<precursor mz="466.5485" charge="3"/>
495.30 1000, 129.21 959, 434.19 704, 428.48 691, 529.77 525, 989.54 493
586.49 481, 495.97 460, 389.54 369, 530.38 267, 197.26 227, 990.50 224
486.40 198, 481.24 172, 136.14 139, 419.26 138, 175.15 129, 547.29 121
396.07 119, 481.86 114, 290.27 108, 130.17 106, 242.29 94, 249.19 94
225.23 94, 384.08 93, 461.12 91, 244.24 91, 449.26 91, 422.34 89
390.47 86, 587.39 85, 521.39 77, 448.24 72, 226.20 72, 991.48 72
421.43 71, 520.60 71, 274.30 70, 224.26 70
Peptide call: KLPS(+79.97)DTEKEDR
Assignment confidence: moderate, 70%
Also possible: KLPSDT(+79.97)EKEDR (very low, 30%)
The site of the modification is ambiguous.
Protein: Reticulon-4 (RTN4, Q9NQC3) | Protein's organism: Homo sapiens
Fragment assignments, assuming the first:
175.15 y(1) +R
290.27 y(2) +D
419.26 y(3) +E
547.29 y(4) +K
274.30 y(4)^2+
389.54 y(6)^2+ +TE
242.29 b(2) +KL
521.39 y(8)-H2O^2+
586.49 y(10)-H3PO4^2+
224.26 b(2)-H2O
225.23 b(2)-NH3
481.24 y(8)-H3PO4^2+ or b(8)-H2O^2+
529.77 y(9)-H3PO4^2+ or y(8)^2+
434.19 precursor-H3PO4^3+

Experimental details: organism=Homo sapiens. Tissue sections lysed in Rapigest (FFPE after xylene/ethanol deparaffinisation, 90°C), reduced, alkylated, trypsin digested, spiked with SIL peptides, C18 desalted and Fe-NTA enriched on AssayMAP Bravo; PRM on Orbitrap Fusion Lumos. Recorded for this sample: material: fresh frozen brain tissue; clinical group: normal brain. Source instrument: Orbitrap Fusion Lumos. The fragment scans are low resolution (about ±0.5 m/z).